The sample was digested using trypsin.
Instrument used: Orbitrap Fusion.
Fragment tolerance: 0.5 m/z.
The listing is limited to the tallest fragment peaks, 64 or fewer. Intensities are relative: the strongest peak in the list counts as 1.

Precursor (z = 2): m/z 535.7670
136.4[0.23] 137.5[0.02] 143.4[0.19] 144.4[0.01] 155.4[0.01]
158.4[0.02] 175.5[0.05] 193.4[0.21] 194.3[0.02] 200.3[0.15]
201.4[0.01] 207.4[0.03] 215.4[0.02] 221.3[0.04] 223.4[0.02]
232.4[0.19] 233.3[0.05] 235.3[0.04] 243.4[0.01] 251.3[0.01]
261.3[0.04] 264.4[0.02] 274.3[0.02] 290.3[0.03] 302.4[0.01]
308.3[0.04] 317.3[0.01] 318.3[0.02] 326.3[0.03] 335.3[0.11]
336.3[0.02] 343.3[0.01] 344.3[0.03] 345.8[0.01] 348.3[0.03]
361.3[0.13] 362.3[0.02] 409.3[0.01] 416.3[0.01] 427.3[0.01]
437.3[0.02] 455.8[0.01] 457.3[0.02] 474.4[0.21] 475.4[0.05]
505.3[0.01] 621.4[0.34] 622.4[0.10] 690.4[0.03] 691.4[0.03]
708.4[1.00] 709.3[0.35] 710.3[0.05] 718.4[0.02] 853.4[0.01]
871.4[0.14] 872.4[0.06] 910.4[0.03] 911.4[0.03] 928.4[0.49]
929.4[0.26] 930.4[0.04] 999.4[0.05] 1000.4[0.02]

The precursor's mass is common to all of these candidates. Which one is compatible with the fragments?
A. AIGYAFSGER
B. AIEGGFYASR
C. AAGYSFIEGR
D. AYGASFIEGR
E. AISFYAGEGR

AAGYSFIEGR, labeled C.

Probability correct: 99%
Marked peaks: 136.4 (Y immonium), 143.4 (b2), 200.3 (b3), 232.4 (y2), 335.3 (a4), 344.3 (y3-NH3), 361.3 (y3), 362.3 (y3 iso1), 474.4 (y4), 475.4 (y4 iso1), 621.4 (y5), 622.4 (y5 iso1), 690.4 (y6-H2O), 708.4 (y6), 709.3 (y6 iso1), 871.4 (y7), 872.4 (y7 iso1), 910.4 (y8-H2O), 928.4 (y8), 929.4 (y8 iso1), 999.4 (y9), 1000.4 (y9 iso1)